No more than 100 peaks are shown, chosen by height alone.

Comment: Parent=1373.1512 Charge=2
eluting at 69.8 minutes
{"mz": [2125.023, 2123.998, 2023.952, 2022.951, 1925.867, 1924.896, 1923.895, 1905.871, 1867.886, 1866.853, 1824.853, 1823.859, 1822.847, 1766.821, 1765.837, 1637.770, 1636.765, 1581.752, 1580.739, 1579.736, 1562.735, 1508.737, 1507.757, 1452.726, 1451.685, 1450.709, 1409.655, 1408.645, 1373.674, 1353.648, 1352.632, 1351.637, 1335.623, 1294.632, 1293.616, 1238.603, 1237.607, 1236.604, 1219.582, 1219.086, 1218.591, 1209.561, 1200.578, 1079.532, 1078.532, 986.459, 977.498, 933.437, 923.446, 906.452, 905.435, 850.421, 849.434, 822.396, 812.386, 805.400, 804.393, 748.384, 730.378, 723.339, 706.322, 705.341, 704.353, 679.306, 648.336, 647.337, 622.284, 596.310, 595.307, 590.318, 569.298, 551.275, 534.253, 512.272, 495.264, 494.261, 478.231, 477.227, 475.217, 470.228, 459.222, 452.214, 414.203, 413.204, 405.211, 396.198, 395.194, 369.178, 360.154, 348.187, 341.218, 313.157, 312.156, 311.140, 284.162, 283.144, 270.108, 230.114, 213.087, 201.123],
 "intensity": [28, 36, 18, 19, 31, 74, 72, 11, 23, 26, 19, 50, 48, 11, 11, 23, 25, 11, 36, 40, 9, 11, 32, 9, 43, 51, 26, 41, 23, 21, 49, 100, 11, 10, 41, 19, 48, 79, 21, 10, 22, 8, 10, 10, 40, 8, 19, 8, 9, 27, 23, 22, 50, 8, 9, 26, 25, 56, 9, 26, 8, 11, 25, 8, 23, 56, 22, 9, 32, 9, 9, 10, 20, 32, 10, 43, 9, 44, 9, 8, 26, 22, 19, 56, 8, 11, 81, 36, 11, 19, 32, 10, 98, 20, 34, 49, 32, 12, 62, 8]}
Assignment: YFPDVTVTWE(+57.02)VDGTTQTTGIENSK
Conf.: likely
Fragment matches: internal VT (201.123), internal PD (213.087), internal TQ (230.114), a2 (283.144), b2 (311.140), internal PDV (312.156), internal PDV isotope (313.157), y3 (348.187), internal FPD (360.154), internal PDVT (413.204), y4-H2O (459.222), y4 (477.227), y4 isotope (478.231), internal PDVTV (512.272), y5 (590.318), b5 (622.284), y6 (647.337), y6 isotope (648.336), b6 (723.339), y7-H2O (730.378), y7 (748.384), b7-H2O (804.393), b7 (822.396), y8 (849.434), b8-H2O (905.435), b8 (923.446), y9 (977.498), y10 (1078.532), y10 isotope (1079.532), y22-NH3^2+ (1209.561), y12-H2O (1218.591), y12 (1236.604), y12 isotope (1237.607), y12 2nd isotope (1238.603), y13 (1351.637), y13 isotope (1352.632), y14 (1450.709), y15 (1636.765), y15 isotope (1637.770), y16 (1822.847), y16 isotope (1823.859), y16 2nd isotope (1824.853), y17-H2O (1905.871), y17 (1923.895), y17 isotope (1924.896), y18 (2022.951), y18 isotope (2023.952), y19 (2123.998)

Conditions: This sample is of Homo sapiens origin. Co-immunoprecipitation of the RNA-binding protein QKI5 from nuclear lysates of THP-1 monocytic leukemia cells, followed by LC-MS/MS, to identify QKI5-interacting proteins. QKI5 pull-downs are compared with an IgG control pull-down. Conditions of this sample: strain: THP-1; material: nuclear lysate; treatment: anti-QKI5 immunoprecipitation. Proteolytic enzyme: trypsin. Which instrument and fragmentation? Q Exactive and HCD.